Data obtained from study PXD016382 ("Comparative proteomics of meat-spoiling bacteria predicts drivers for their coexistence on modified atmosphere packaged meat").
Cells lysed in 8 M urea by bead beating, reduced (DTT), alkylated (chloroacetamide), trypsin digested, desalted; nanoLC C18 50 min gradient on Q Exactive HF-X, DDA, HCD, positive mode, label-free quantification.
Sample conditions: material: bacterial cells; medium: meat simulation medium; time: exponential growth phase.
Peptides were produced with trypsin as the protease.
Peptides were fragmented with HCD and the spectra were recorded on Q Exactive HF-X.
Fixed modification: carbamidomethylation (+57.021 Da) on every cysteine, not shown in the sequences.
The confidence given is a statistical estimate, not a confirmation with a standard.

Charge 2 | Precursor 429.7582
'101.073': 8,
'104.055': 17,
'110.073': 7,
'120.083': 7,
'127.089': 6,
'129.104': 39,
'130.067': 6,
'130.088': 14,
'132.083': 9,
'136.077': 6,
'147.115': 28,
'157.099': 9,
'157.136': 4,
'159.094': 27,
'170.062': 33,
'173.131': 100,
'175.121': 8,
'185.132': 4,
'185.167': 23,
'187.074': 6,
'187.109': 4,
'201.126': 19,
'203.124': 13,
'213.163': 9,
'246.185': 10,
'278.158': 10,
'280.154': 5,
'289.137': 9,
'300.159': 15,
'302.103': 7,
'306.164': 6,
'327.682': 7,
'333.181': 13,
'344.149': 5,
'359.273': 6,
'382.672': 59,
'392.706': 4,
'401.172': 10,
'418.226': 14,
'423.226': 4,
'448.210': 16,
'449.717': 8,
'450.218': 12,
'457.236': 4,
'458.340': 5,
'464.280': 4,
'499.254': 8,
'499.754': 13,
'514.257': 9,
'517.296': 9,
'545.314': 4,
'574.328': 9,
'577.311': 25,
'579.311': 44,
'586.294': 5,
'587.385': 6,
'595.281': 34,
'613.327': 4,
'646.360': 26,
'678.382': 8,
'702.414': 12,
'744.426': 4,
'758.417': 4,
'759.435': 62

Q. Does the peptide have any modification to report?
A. No, none to report.

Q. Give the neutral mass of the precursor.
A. 857.502 Da = 2 × (m/z − 1.00728).

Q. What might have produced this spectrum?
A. VGDEVLVK
Probability correct: 0.99

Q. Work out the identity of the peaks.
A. 129.104: a2, 130.088: y1-17, 147.115: y1, 157.099: b2, 246.185: y2, 302.103: int(GDE), 344.149: int(DEV), 359.273: y3, 401.172: b4, 457.236: int(DEVL), 458.340: y4, 587.385: y5, 613.327: b6, 702.414: y6, 759.435: y7